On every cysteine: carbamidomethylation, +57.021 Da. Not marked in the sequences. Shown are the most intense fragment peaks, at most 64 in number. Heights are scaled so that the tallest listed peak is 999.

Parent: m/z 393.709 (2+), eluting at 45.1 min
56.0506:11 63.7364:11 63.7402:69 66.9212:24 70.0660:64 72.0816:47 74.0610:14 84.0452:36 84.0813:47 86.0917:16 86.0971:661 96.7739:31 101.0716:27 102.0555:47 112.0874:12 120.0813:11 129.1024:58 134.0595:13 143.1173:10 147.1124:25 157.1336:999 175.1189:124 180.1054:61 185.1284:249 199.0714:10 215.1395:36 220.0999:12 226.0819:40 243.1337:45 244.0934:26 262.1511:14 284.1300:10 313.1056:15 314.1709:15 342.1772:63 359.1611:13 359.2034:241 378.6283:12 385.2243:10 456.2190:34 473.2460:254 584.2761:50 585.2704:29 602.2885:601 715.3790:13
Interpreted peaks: y1 = 175.1189; y2 = 262.1511; y3 = 359.2034; y4 = 473.2460; y5 = 602.2885; y6 = 715.3790; b2 = 185.1284; b3 = 314.1709; y3-NH3 = 342.1772; y4-NH3 = 456.2190; y5-H2O = 584.2761; a2 = 157.1336; internal-IE-CO = 215.1395; internal-EN-H2O = 226.0819; internal-IE = 243.1337; internal-EN = 244.0934; imm(P) = 70.0660; imm(E-H2O) = 84.0452; imm(L/I) = 86.0971; imm(E) = 102.0555; imm(R-NH3) = 112.0874
Shortlist:
#1 AIENPSR, probability 0.99
Chemical formula: C32H55N11O12; Theoretical neutral mass: 785.4032 Da; Matched intensity: 86%; Bonds covered: 6 of 6; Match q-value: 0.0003; Residues whose order the peaks leave open: none

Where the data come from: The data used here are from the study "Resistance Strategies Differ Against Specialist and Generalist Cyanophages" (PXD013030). Sample details: organism: Synechococcus; treatment: cyanophage infection. The digestion used trypsin. The fragmentation method was HCD, and the measurements were made on Q Exactive.